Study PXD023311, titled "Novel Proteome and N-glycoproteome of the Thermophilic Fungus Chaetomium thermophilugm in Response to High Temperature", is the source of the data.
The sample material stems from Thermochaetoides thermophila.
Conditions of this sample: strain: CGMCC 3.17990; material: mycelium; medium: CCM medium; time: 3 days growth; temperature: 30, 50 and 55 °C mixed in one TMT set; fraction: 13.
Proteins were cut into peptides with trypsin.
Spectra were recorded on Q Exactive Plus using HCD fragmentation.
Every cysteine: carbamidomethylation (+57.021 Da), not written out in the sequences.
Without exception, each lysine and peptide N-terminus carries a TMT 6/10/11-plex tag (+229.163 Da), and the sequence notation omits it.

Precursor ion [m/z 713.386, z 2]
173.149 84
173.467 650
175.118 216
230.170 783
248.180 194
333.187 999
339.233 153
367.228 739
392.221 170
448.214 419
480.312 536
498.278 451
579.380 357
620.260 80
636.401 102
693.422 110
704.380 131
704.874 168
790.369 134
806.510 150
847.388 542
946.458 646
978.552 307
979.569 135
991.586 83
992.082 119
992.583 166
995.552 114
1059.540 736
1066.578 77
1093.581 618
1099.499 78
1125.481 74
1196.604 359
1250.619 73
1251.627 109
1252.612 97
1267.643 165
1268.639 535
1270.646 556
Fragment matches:
mz,ion
175.12,y1
333.19,y3
448.21,y4
620.26,y6
790.37,y8
847.39,y9
946.46,y10
1059.54,y11
367.23,b1
480.31,b2
579.38,b3
636.40,b4
693.42,b5
806.51,b6
978.55,b8
1093.58,b9
339.23,a1
704.38,parent-18^2
704.87,parent-17^2
230.17,intact tag
Call: HLVGGIGDDTGR - near certain
Modified residues: only the fixed ones | Intensity explained: 65% | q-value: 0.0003 | Organism: Chaetomium thermophilum | Precursor neutral mass: 1424.757 Da | Stretches of unproven order: G7-D8, T10-G11